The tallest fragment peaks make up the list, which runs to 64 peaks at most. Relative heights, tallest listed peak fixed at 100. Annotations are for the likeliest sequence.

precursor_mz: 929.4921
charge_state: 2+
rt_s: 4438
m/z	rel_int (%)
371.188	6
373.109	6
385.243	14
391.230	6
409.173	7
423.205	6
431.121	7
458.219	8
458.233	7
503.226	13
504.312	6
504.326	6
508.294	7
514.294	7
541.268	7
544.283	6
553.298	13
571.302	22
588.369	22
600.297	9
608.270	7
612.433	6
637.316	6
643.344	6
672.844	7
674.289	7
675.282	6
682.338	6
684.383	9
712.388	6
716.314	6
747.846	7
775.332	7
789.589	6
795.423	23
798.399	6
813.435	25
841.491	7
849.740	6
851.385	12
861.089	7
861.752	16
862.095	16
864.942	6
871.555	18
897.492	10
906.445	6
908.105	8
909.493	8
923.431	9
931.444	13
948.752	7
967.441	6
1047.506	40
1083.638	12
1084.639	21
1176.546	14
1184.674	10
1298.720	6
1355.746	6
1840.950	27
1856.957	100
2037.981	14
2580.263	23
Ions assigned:
y5	588.369
y8	871.555
y10	1083.638
y11	1184.674
y12	1298.720
y13	1355.746
b4	503.226
b6	674.289
b7	775.332
precursor-CH4SO 2+	897.492
Top hit: NM(ox)QLGNTPDLGISLLQK [very likely]
Modifications: oxidation on M2; Formula: C79H136N22O27S; Theoretical neutral mass: 1856.9666 Da; Protein match: Intersectin 2 (ITSN2, A0A3Q1M100); Species: Bos taurus

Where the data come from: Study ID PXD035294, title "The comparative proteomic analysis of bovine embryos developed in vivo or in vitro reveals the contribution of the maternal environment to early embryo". The sample derives from Bos taurus. Peptides were generated by digestion with trypsin. Instrument: timsTOF.